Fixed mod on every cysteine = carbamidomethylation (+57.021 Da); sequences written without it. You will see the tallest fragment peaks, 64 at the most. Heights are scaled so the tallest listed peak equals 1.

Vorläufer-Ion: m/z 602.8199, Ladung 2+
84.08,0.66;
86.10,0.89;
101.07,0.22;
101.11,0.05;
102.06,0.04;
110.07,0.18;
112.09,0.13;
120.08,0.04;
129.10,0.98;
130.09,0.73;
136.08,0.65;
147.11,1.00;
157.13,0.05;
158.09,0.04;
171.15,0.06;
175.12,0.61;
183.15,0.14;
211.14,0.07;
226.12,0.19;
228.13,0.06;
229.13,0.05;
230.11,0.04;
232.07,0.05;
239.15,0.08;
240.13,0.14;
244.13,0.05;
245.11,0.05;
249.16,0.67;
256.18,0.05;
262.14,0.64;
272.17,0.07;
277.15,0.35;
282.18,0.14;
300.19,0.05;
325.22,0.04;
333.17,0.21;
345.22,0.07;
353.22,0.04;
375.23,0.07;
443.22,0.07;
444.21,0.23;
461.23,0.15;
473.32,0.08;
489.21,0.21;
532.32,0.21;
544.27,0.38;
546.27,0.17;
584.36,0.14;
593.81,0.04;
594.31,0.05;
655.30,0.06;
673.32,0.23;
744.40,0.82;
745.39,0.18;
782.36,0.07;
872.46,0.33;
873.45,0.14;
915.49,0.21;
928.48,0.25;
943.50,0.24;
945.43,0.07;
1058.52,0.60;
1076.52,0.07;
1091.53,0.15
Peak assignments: 147.11 = y1, 262.14 = y2, 333.17 = y3, 461.23 = y4, 673.32 = y6, 928.48 = y8, 1091.53 = y9, 546.27 = y9^2+, 277.15 = b2, 532.32 = b4, 744.40 = b6, 872.46 = b7, 943.50 = b8, 1058.52 = b9, 129.10 = y1-H2O, 130.09 = y1-NH3, 244.13 = y2-H2O, 245.11 = y2-NH3, 443.22 = y4-H2O, 444.21 = y4-NH3, 655.30 = y6-H2O, 249.16 = a2, 593.81 = p-H2O^2+, 594.31 = p-NH3^2+, 256.18 = internal-VR, 84.08 = imm K-NH3, 86.10 = imm L/I, 101.07 = imm Q, 101.11 = imm K, 112.09 = imm R-NH3, 136.08 = imm Y
First choice: LYVRPDQADK 0.99
Mods: none | Error: +0.4 ppm | Matched intensity: 74% | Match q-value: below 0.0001 | Residues whose order the peaks leave open: V3-R4, P5-D6

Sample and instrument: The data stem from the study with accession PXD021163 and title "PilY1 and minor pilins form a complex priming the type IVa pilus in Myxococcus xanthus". Taxon: Myxococcus xanthus DK 1622. Cells lysed in 2% SLS at 95 °C, reduced (TCEP), alkylated (iodoacetamide), acetone precipitated, trypsin digested, C18 desalted; nanoLC C18 120 min gradient on Q Exactive Plus, data-dependent MS/MS, label-free quantification (iBAQ). Conditions of this sample: strain: DK1622 derivative. The protein sample was treated with trypsin for digestion.